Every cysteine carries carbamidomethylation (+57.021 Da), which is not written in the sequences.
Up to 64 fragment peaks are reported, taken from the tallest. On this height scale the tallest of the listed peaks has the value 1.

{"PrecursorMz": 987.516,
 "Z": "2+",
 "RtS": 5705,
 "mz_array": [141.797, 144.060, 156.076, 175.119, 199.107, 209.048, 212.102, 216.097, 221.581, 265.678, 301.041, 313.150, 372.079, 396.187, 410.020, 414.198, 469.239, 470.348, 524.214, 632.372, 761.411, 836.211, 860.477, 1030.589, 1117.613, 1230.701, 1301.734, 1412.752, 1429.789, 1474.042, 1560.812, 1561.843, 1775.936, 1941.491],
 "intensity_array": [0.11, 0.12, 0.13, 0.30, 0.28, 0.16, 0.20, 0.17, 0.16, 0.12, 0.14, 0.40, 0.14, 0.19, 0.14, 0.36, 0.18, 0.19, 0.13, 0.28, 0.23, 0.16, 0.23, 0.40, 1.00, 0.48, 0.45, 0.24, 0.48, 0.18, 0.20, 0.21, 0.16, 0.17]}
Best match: TPNTMQALSGLVETGLVSR, secure, 99%
Mods: none
Monoisotopic mass: 1973.0252 Da
Explained intensity: 71%
Bonds covered: 12 of 18
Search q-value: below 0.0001
Protein: Putative (Glutamate-ammonia-ligase) adenylyltransferase, subunit A (Modular protein) (NITMOv2_1289, A0A0K2GAU2)
Protein positions: 650-668
Taxon: Nitrospira moscoviensis
Residues whose order the peaks leave open: T1-P2, G10-L11, T14-S18
Ions assigned: y1+ at 175.119, b2+ at 199.107, int. PN at 212.102, int. NT at 216.097, b3+ at 313.150, b4-H2O+ at 396.187, b4+ at 414.198, y6+ at 632.372, y7+ at 761.411, y8+ at 860.477, y10+ at 1030.589, y11+ at 1117.613, y12+ at 1230.701, y13+ at 1301.734, y14-NH3+ at 1412.752, y14+ at 1429.789, y15+ at 1560.812, y17+ at 1775.936

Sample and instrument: The sample was prepared from Nitrospira moscoviensis. Conditions of this sample: run type: fraction series; strain: M-1; genome: NZ_CP011801.1; material: cells; medium: NOB mineral salts medium with nitrite; setting: membrane bioreactor, steady state; extract: soluble protein fraction, high pH reversed-phase fractionated; fraction: high pH fraction 8. Proteins were proteolysed with trypsin. The mass spectrometer used for acquisition was Q Exactive.